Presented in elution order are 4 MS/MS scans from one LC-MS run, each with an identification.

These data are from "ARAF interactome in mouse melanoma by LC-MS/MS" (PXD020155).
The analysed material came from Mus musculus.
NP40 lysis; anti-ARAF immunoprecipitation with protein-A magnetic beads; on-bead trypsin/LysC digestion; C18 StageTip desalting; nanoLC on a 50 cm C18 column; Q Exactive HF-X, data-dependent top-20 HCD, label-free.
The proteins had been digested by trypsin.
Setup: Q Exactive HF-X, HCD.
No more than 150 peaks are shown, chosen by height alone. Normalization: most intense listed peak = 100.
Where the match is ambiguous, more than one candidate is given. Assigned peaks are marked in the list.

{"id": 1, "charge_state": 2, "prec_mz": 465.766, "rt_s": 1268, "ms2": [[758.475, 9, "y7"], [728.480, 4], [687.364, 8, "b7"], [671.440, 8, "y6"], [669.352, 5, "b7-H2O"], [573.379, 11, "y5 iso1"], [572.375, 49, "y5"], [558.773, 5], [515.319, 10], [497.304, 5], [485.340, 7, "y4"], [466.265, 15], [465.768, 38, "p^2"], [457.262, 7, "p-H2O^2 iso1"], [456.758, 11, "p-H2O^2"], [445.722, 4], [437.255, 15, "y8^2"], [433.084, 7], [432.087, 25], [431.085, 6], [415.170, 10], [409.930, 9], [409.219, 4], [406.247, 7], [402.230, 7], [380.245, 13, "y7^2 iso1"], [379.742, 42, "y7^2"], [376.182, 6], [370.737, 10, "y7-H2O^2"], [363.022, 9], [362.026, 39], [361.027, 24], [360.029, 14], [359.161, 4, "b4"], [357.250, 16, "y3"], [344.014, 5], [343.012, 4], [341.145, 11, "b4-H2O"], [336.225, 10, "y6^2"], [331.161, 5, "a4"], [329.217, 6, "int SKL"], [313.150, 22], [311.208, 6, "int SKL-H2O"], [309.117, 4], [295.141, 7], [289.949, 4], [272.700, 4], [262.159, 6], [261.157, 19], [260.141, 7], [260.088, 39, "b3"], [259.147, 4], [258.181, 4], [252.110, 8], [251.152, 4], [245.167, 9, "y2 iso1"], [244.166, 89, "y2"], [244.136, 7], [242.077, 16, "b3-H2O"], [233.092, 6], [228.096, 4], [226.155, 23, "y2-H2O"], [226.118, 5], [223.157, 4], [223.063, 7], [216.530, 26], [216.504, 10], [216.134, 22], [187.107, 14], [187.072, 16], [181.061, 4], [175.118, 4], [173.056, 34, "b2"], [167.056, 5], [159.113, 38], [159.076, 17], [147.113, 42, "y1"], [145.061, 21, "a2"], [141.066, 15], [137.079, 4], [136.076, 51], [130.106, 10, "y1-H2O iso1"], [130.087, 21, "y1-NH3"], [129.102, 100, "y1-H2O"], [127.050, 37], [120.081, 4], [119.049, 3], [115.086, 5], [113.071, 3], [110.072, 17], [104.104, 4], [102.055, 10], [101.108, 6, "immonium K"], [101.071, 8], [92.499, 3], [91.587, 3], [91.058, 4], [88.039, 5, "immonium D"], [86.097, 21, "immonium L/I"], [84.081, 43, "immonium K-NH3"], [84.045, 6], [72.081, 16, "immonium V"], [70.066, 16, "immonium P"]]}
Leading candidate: GDSVSKLPK
Est. probability: 0.99
PTMs: none | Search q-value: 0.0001 | Species: Mus musculus | Order not shown by the fragments: none

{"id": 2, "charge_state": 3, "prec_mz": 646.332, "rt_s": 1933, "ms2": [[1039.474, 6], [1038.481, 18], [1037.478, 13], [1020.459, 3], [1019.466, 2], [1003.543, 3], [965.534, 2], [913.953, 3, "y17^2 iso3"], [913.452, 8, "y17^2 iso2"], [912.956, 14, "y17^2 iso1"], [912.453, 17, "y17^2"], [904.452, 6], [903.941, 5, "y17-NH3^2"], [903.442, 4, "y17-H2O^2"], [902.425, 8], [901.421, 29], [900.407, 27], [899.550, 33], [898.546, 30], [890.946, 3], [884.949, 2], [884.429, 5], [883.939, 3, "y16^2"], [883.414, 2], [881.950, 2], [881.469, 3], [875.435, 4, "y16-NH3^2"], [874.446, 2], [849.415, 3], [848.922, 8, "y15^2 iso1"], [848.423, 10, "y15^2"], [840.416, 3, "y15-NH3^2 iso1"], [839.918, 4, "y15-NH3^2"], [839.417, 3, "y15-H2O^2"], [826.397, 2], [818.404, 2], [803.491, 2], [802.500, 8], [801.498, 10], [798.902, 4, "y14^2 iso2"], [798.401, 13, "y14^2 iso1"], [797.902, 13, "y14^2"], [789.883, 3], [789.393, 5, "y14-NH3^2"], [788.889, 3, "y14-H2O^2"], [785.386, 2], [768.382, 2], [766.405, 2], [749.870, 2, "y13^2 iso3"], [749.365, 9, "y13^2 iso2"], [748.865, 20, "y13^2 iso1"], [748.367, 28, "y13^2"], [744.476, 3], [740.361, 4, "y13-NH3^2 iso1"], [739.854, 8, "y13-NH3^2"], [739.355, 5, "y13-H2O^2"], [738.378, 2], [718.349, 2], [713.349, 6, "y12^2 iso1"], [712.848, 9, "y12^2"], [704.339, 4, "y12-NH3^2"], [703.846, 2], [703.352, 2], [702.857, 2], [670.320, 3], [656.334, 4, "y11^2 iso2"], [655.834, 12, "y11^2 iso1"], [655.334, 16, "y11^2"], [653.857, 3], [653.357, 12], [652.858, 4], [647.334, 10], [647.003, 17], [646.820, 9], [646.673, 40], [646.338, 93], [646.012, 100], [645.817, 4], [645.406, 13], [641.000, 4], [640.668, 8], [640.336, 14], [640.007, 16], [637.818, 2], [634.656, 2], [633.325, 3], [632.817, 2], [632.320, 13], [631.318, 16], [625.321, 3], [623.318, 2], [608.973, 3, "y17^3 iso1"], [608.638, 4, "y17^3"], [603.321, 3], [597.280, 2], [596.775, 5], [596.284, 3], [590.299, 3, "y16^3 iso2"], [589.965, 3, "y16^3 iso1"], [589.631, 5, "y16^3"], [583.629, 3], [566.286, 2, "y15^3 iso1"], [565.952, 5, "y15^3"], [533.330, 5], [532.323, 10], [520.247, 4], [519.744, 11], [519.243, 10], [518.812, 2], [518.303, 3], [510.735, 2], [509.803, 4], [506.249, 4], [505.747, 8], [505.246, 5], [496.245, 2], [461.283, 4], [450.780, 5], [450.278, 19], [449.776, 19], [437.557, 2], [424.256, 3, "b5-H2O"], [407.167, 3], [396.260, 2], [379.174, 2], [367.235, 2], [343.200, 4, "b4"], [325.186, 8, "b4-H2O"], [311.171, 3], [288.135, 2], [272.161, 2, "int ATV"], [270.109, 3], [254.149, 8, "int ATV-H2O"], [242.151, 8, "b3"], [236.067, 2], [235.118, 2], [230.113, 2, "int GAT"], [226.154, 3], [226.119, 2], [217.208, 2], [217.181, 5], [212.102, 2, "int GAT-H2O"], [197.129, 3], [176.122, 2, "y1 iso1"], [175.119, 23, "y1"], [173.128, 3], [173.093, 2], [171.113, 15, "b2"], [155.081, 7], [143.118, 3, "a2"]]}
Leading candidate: LGATVADSGVGRTEEYRR
Est. probability: 0.99
PTMs: none | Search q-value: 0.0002 | Species: Mus musculus | Order not shown by the fragments: S8-R17
Apparently also in the isolation window: RTFPEPGDHPGVLATGKR/3 at m/z 645.68, with y4 461.283, y5 532.323, b5 631.318, y6 645.406, y7 744.476, y8 801.498, y9 898.546, b9 1037.478

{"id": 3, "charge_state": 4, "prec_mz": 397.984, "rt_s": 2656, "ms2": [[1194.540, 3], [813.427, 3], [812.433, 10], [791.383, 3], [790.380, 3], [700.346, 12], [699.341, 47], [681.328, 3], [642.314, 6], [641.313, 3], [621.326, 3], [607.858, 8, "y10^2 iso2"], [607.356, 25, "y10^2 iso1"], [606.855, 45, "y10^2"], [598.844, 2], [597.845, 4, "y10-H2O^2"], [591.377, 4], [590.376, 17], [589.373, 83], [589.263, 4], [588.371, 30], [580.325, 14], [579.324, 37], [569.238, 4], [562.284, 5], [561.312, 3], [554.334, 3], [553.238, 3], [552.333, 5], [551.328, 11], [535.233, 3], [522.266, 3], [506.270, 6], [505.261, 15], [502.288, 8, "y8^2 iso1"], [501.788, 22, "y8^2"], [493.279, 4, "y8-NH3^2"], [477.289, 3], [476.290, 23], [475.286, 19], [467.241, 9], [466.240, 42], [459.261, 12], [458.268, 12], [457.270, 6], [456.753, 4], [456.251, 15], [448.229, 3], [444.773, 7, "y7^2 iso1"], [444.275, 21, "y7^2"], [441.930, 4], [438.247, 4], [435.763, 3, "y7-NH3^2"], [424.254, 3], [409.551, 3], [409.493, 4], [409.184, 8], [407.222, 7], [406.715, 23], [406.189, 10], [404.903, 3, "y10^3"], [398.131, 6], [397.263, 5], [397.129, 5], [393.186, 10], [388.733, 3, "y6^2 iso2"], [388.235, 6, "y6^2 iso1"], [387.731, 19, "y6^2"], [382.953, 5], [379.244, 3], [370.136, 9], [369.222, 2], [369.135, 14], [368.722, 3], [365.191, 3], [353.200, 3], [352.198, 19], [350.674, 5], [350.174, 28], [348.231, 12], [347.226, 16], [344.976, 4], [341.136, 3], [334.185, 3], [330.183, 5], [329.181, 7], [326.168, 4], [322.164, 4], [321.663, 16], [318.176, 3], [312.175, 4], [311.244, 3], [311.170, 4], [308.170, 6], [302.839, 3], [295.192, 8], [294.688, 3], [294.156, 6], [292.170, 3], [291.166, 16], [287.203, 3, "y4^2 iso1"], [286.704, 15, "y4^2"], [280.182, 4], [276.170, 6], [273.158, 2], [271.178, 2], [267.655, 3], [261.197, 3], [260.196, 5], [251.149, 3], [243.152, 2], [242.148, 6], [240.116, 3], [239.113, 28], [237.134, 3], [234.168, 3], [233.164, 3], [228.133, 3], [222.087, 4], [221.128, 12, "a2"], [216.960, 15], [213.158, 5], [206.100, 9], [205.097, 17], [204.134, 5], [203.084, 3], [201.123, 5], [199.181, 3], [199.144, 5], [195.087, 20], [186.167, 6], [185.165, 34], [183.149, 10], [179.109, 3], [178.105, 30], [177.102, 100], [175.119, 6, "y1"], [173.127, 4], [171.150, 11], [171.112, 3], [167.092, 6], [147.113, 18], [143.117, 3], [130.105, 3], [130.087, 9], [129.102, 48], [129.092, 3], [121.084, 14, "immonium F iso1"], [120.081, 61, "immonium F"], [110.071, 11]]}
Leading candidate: TFKPIDLSDLKRR
Est. probability: 0.99
PTMs: none | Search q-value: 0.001 | Species: Mus musculus | Order not shown by the fragments: T1-K3, P4-I5, S8-D9, L10-R12

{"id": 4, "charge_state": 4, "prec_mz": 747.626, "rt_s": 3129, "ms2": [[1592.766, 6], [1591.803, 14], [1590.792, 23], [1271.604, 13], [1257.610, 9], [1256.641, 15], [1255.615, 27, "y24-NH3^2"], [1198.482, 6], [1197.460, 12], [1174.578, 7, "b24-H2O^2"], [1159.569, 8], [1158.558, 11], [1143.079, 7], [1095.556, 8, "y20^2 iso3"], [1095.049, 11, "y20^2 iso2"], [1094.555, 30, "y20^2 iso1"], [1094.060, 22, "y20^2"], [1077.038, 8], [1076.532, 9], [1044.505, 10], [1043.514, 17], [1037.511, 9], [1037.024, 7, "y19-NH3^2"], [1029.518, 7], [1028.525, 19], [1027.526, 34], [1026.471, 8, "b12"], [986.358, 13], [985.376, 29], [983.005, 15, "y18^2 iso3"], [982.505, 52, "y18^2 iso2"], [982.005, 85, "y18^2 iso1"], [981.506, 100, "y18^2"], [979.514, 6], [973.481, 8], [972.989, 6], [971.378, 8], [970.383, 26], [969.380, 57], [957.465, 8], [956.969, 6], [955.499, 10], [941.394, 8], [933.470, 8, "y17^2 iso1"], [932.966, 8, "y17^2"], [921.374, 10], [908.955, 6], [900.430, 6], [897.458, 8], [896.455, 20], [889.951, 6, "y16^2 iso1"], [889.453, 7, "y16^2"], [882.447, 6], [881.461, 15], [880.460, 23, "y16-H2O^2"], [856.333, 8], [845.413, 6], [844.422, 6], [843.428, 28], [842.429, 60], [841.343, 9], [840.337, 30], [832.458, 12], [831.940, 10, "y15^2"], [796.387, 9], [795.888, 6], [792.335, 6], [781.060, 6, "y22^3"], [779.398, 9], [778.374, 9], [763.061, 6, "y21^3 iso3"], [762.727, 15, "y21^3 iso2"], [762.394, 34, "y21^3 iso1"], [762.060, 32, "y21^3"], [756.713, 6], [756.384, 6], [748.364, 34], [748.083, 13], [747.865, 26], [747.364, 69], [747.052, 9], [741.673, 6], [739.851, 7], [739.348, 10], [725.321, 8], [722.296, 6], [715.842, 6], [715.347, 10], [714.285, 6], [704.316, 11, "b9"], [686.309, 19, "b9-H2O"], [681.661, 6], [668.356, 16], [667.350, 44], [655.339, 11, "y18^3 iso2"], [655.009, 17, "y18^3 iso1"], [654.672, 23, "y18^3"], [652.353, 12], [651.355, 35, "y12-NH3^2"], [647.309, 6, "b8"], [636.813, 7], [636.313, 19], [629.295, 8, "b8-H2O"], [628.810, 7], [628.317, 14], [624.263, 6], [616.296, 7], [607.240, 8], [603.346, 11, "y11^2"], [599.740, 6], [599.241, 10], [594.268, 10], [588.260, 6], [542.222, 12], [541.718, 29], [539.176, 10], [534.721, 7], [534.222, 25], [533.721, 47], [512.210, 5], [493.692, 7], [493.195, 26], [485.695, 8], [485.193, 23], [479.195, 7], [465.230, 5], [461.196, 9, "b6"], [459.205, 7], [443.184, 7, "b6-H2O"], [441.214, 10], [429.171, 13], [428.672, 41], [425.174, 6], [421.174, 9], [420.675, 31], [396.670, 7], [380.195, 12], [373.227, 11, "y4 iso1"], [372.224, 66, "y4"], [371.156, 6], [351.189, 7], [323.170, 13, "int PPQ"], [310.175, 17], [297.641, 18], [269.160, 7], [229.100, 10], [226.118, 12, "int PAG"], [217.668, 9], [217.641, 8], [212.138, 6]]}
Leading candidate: SSGTGASVGPPQPSDQDTLVQRAEHIPAGK
Est. probability: 0.90
PTMs: none | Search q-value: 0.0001 | Species: Mus musculus | Order not shown by the fragments: S1-A6, S7-V8, P11-Q12, Q16-L19, V20-I26, P27-K30
Apparently also in the isolation window: RGHNEMDEPMFTQPLM[Oxidation]YK/3 at m/z 747.34, with y2 310.175, b3 351.189, b4 465.230, b5 594.268, y5 667.350, b7 840.337, y7 896.455, b8 969.380, y8 1043.514, y10 1271.604